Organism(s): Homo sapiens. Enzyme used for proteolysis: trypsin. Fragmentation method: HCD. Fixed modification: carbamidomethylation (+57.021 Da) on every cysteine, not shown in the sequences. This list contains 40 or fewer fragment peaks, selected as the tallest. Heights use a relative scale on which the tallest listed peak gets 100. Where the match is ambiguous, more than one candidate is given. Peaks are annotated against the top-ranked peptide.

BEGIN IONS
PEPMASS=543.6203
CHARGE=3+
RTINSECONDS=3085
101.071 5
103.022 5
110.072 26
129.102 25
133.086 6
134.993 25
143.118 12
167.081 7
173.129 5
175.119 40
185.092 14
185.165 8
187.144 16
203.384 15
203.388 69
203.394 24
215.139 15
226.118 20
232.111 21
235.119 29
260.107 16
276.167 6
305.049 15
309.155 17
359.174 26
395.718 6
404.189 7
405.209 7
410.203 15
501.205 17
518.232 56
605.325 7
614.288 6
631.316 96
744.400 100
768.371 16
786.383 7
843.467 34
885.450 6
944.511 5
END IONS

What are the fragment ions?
[(175.119, "y1"), (404.189, "y3"), (518.232, "y4"), (631.316, "y5"), (744.400, "y6"), (843.467, "y7"), (944.511, "y8"), (260.107, "b2"), (359.174, "b3"), (786.383, "b7"), (885.450, "b8"), (501.205, "y4-17"), (614.288, "y5-17"), (768.371, "b7-18"), (232.111, "a2"), (226.118, "internal PQ"), (101.071, "Q immonium")]

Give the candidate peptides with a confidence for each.
CVVPQTTVILNNDR (99%)

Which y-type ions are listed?
y1, y3, y4, y5, y6, y7 and y8.